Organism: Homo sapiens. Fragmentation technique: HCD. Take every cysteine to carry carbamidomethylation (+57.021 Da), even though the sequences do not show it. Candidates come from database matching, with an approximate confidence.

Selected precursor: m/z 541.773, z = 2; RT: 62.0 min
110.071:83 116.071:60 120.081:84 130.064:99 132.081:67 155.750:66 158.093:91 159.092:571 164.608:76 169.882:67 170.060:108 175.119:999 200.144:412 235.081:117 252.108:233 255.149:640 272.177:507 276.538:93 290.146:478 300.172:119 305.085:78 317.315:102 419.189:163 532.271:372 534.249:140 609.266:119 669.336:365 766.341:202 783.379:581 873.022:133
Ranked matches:
- WLNHLEDR	0.99
Bond coverage: 6 of 7
Protein: Protein Smaug homolog 1 (SAMD4A, Q9UPU9)
Location: 146-153
Neutral mass: 1081.531 Da
Residues the ladder does not order: W1-L2
Explained peaks: y1 at 175.119, y6 at 783.379, Imm-W at 159.092, a2 at 272.177, y2 at 290.146, y4 at 532.271, y5 at 669.336, int NH at 252.108, y6-NH3 at 766.341, y3 at 419.189, b4-NH3 at 534.249, b2 at 300.172, y1-NH3 at 158.093, Imm-H at 110.071